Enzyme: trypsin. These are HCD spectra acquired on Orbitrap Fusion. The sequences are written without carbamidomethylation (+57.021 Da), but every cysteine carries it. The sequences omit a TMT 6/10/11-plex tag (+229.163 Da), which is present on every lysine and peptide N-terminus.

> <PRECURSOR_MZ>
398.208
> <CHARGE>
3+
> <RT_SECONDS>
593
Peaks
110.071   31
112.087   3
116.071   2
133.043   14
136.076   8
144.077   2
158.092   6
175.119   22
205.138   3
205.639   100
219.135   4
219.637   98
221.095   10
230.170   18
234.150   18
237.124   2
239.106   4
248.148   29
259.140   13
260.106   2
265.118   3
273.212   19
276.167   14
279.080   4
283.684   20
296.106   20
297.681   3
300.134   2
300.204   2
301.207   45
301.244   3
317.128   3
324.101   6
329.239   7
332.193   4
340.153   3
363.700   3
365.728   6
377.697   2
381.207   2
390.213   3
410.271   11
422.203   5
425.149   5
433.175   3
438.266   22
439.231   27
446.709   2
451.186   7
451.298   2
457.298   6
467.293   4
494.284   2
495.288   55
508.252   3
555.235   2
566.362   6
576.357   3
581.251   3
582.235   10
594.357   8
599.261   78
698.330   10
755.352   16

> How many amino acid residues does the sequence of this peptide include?
Residues: 8.

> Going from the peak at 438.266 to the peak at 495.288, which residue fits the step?
The observed gap, 57.022, agrees with the residue mass of glycine (G), 57.021.

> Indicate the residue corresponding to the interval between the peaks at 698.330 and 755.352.
Measured gap 57.022 versus residue mass 57.021: a match to glycine (G).

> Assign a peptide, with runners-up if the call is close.
1) AHGVCYTR (confidence 0.99)

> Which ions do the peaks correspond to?
219.64 [b(2)++], 599.26 [y(4)], 495.29 [b(3)], 301.21 [b(1)], 110.07 [immonium H], 248.15 [b(3)++], 439.23 [y(3)], 438.27 [b(2)], 175.12 [y(1)], 296.11 [int(CY-CO)], 273.21 [a(1)], 230.17 [intact tag], 755.35 [y(6)], 133.04 [immonium C(cam)], 276.17 [y(2)], 259.14 [y(2)-NH3], 410.27 [a(2)], 698.33 [y(5)], 582.24 [y(4)-NH3], 136.08 [immonium Y], 594.36 [b(4)], 158.09 [y(1)-NH3], 324.10 [int(CY)], 566.36 [a(4)], 422.20 [y(3)-NH3], 425.15 [int(CYT)], 467.29 [a(3)], 265.12 [int(YT)], 581.25 [y(4)-H2O], 112.09 [immonium R-NH3], 297.68 [b(4)++], 317.13 [int(GVC)], 237.12 [int(YT-CO)], 377.70 [b(5)++], 260.11 [int(VC)], 446.71 [y(7)++], 300.13 [y(4)++]

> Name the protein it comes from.
Pyruvate dehydrogenase E1 component subunit alpha, testis-specific form, mitochondrial (PDHA2, P29803), residues 118 to 125.

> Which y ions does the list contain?
y1, y2, y3, y4, y5, y6 and y7.

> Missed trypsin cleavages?
No missed cleavages.

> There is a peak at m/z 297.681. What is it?
Identity of m/z 297.681: b(4)++ - the first 4 residues (AHGV), charge 2+.